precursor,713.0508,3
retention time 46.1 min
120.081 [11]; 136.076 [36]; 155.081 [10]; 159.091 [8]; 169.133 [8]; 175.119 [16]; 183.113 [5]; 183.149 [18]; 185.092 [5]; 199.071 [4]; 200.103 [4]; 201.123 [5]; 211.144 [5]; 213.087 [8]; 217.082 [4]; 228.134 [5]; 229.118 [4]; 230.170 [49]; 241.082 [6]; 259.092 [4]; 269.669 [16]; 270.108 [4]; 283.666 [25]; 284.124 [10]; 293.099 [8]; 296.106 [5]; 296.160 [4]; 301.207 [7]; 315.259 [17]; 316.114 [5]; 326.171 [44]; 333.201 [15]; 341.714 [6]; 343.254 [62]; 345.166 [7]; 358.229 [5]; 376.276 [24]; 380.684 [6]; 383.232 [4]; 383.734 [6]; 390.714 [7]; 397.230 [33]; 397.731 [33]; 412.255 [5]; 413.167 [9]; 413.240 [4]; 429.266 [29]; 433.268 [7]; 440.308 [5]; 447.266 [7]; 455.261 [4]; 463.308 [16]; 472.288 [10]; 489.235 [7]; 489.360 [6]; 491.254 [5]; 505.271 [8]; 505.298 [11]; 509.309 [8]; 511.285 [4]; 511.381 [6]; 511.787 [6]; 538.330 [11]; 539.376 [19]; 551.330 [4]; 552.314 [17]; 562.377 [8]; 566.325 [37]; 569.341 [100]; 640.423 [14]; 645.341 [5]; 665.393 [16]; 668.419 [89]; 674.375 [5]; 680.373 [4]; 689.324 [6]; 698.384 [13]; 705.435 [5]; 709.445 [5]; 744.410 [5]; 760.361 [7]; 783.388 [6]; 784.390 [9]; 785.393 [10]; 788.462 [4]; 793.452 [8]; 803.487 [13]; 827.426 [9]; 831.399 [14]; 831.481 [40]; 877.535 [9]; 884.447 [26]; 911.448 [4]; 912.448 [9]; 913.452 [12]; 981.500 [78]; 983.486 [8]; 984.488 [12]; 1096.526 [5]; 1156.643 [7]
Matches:
- (tmt)-LPVEYPLDPGEEPPTVR, probability 0.99
Explained intensity: 58%
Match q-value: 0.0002
Observed mass: 2136.131 Da
Peak identities: y1 at 175.119, y4 at 472.288, y5 at 569.341, y6 at 698.384, y7 at 827.426, y8 at 884.447, y9 at 981.500, y9 2+ at 491.254, y10 at 1096.526, b1 at 343.254, b2 at 440.308, b3 at 539.376, b4 at 668.419, b5 at 831.481, b8 at 1156.643, y4-NH3 at 455.261, y4-NH3 2+ at 228.134, y5-H2O at 551.330, y5-NH3 at 552.314, y6-H2O at 680.373, a1 at 315.259, a3 at 511.381, a4 at 640.423, a5 at 803.487, internal PG at 155.081, internal TV-H2O at 183.113, internal PL-CO at 183.149, internal DP-CO at 185.092, internal TV at 201.123, internal PL at 211.144, internal DP at 213.087, internal VE at 229.118, internal EE-H2O at 241.082, internal EE at 259.092, internal DPG at 270.108, internal PGE at 284.124, internal PPT at 296.160, internal GEE at 316.114, internal PVE at 326.171, internal PGEE at 413.167, internal PVEY at 489.235, imm Y at 136.076, cleaved tag at 230.170

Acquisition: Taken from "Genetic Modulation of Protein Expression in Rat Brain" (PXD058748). Sample origin: Rattus norvegicus. Proteolysis: trypsin. Instrument used: Orbitrap Fusion. Fragmentation used: HCD.